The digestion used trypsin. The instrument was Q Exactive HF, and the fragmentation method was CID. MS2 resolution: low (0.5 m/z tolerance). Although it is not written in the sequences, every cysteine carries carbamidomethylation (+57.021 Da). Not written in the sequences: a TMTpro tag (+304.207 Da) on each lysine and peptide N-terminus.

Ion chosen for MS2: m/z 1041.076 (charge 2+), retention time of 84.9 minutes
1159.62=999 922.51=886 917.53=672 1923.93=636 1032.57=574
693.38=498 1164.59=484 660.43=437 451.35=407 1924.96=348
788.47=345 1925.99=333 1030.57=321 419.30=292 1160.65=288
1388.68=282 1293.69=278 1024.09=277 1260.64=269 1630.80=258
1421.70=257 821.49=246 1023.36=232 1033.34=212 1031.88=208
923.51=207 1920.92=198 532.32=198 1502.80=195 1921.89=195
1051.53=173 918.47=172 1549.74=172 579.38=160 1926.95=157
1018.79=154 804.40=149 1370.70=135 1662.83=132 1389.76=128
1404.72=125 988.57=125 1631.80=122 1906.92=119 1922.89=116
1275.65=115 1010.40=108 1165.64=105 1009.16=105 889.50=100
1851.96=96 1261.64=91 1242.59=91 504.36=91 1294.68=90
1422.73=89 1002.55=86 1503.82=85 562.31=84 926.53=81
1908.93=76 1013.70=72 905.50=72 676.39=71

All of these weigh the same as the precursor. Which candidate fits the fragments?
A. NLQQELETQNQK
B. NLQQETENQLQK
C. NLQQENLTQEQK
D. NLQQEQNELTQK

A

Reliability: very high
Annotation: 1159.62 [b7], 922.51 [y5], 917.53 [b5], 693.38 [y3], 1164.59 [y7], 660.43 [b3], 451.35 [y1], 788.47 [b4], 1030.57 [b6], 419.30 [b1], 1160.65 [b7 isotope], 1388.68 [b9], 1293.69 [y8], 1260.64 [b8], 1630.80 [b11], 1421.70 [y9], 821.49 [y4], 1031.88 [p-18^2+], 923.51 [y5 isotope], 532.32 [b2], 1502.80 [b10], 1051.53 [y6], 918.47 [b5 isotope], 1549.74 [y10], 579.38 [y2], 804.40 [y4-17], 1370.70 [b9-18], 1662.83 [y11], 1389.76 [b9 isotope], 1404.72 [y9-17], 1631.80 [b11 isotope], 1275.65 [y8-18], 1165.64 [y7 isotope], 889.50 [a5], 1261.64 [b8 isotope], 1242.59 [b8-18], 504.36 [a2], 1294.68 [y8 isotope], 1422.73 [y9 isotope], 1002.55 [a6], 1503.82 [b10 isotope], 562.31 [y2-17], 1013.70 [b6-17], 905.50 [y5-17], 676.39 [y3-17]